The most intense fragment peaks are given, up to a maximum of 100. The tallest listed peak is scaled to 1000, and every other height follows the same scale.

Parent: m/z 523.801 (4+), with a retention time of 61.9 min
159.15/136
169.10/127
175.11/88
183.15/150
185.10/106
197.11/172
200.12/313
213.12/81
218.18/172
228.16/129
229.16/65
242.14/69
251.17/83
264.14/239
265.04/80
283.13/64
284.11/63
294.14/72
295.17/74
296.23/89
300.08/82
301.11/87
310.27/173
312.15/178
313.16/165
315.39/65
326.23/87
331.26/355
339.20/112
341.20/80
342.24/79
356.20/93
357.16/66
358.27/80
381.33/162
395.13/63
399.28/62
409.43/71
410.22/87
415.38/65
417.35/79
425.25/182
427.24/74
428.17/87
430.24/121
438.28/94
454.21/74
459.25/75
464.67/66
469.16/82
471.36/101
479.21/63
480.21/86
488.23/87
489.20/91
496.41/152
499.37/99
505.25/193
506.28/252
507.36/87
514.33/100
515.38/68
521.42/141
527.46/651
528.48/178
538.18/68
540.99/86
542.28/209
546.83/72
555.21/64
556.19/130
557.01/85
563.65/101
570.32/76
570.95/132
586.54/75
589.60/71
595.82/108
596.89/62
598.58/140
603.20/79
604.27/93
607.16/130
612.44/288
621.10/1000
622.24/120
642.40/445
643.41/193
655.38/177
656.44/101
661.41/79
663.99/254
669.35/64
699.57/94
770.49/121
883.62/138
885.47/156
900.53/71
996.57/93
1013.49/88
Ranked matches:
* NLKWLDLKDNPLDPVLAK | 99%
Formula: C97H158N24O27 | Matched intensity: 38% | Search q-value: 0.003 | Source protein: Leucine-rich repeat-containing protein 59 (Lrrc59, Q922Q8) | Residues: 109-126 | Protein's organism: Mus musculus | Residues the ladder does not order: N1-L2, D9-N10, A17-K18
Interpreted peaks:
159.15: W immonium
200.12: a2 or y2-H2O
218.18: y2
228.16: b2
331.26: y3
339.20: b3-NH3
356.20: b3
430.24: y4
506.28: b8++
514.33: a4
527.46: y5
528.48: y5 13C
542.28: b4
621.10: b10++
642.40: y6
643.41: y6 13C
655.38: b5
669.35: b11++
770.49: b6
883.62: b7

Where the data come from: Sampled organism(s): Mus musculus. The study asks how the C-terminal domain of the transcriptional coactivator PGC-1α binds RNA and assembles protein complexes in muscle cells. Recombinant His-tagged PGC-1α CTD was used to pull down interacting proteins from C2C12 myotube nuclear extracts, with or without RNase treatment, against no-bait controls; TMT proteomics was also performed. Enzyme used for proteolysis: trypsin. Fragment m/z values are accurate only to about 0.5.